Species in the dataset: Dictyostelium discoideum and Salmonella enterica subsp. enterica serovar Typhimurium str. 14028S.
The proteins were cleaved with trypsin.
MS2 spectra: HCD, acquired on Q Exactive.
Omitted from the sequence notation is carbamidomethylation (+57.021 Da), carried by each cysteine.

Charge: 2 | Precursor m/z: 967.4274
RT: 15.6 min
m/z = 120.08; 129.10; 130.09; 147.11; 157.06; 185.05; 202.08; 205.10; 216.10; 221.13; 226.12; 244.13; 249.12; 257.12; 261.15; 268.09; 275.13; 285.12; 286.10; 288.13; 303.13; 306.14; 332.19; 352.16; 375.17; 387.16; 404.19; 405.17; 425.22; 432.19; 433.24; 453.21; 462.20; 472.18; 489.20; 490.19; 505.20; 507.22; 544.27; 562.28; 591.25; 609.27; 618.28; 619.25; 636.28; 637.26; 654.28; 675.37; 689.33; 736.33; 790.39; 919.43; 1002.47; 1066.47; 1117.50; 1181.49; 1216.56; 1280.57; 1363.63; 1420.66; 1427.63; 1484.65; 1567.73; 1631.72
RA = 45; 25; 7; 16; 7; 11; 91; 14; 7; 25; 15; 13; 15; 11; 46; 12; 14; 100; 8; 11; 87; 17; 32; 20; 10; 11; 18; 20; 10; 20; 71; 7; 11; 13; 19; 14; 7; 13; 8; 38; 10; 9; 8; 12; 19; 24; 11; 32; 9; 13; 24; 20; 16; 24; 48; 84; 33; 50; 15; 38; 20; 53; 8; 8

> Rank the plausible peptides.
SNTFGFVDM[+15.9949]EDLETANK (0.99)

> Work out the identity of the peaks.
  285.12 b3-H2O
  202.08 b2
  303.13 b3
  1181.49 y10
  433.24 y4
  1484.65 y13
  1280.57 y11
  1117.50 y10-CH4SO
  261.15 y2
  120.08 F immonium
  562.28 y5
  1420.66 y13-CH4SO
  1216.56 y11-CH4SO
  675.37 y6
  332.19 y3
  221.13 TF-CO internal
  129.10 y1-H2O
  790.39 y7
  637.26 b6-NH3
  1066.47 y9
  1427.63 y12
  432.19 b4-H2O
  352.16 FGF internal
  919.43 y8
  636.28 b6-H2O
  489.20 b5-H2O
  306.14 TFG internal
  1002.47 y9-CH4SO
  147.11 y1
  249.12 TF internal
  1363.63 y12-CH4SO
  490.19 b5-NH3
  205.10 FG internal
  275.13 a3
  736.33 b7-NH3
  244.13 y2-NH3
  507.22 b5
  185.05 b2-NH3
  654.28 b6
  288.13 TFG-H2O internal
  591.25 y10++
  1631.72 y14
  544.27 y5-H2O
  1567.73 y14-CH4SO
  216.10 NT internal
  453.21 TFGF internal
  130.09 y1-NH3

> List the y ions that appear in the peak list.
y1, y2, y3, y4, y5, y6, y7, y8, y9, y10, y11, y12, y13 and y14.